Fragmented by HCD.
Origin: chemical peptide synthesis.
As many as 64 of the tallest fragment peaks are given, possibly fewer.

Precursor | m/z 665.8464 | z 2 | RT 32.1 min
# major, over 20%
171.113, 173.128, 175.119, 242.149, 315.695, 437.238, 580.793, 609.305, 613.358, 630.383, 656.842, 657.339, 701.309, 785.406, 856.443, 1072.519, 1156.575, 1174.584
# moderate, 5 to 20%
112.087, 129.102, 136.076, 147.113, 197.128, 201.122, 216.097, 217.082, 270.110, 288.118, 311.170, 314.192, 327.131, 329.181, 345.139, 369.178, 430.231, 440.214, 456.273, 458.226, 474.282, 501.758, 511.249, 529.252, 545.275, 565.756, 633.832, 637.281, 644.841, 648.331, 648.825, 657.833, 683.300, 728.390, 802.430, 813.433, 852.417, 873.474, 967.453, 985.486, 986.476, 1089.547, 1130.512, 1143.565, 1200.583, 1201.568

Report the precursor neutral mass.
1329.678 Da = 2 × (m/z − 1.00728).

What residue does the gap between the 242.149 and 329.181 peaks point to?
A gap of 87.032 fits serine (S), residue mass 87.032.

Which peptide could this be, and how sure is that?
1. LGASEAGDWLRR	very high

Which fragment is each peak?
y1 (175.119), y4 (630.383), y6 (802.430), y7 (873.474), y7^2 (437.238), y8^2 (501.758), y9 (1089.547), y9^2 (545.275), y10^2 (580.793), y11^2 (609.305), b2 (171.113), b3 (242.149), b4 (329.181), b5 (458.226), b8 (701.309), b11 (1156.575), y2-NH3 (314.192), y4-NH3 (613.358), y5-NH3 (728.390), y6-NH3 (785.406), y7-NH3 (856.443), y8-NH3 (985.486), y9-NH3 (1072.519), y11-NH3 (1200.583), b4-H2O (311.170), b5-H2O (440.214), b6-H2O (511.249), b8-H2O (683.300), a5 (430.231), precursor-H2O^2 (656.842), precursor-NH3^2 (657.339), internal-GAS (216.097), internal-SE (217.082), internal-ASE-H2O (270.110), internal-ASE (288.118), internal-GASE (345.139), internal-WLR (456.273), R-NH3 immonium (112.087)

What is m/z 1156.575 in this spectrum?
m/z 1156.575 is b11: the first 11 residues (LGASEAGDWLR), charge 1+.

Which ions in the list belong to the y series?
y1, y4, y6, y7, y8, y9, y10 and y11.

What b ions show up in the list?
b2, b3, b4, b5, b8 and b11.